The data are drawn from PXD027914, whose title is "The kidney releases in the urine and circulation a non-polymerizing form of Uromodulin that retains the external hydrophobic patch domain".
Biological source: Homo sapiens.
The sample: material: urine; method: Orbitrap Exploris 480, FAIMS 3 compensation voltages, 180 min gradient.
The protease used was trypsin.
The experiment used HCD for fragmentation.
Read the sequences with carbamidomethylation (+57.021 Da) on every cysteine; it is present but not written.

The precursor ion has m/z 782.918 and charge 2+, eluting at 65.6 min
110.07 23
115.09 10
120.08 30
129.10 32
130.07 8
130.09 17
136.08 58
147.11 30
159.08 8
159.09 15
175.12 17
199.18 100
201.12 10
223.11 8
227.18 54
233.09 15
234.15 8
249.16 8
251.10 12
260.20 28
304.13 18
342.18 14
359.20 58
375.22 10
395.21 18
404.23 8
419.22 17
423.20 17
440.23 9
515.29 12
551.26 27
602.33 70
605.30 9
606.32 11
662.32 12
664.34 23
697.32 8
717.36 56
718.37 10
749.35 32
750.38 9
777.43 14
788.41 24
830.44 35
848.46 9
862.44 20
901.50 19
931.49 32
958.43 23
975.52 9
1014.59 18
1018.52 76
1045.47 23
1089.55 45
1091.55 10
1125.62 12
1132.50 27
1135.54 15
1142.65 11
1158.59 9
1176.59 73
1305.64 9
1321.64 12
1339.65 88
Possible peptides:
1. LDGHQLLAGGEVDLK - 0.99
Mods: none
Chemical formula: C68H113N19O23
Theoretical neutral mass: 1563.8257 Da
Intensity explained: 23%
Backbone bonds with an ion: 9 of 14
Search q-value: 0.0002
Organism: Homo sapiens
Measured neutral mass: 1563.821 Da
Stretches of unproven order: L1-H4, G9-E11
Fragment annotation: 110.07 imm H, 129.10 y1-H2O, 130.09 y1-NH3, 147.11 y1, 201.12 a2, 260.20 y2, 375.22 y3, 395.21 a4, 423.20 b4, 551.26 b5, 664.34 b6, 777.43 b7, 788.41 y8, 848.46 b8, 901.50 y9, 1014.59 y10, 1091.55 b11, 1125.62 y11-NH3, 1142.65 y11, 1305.64 b13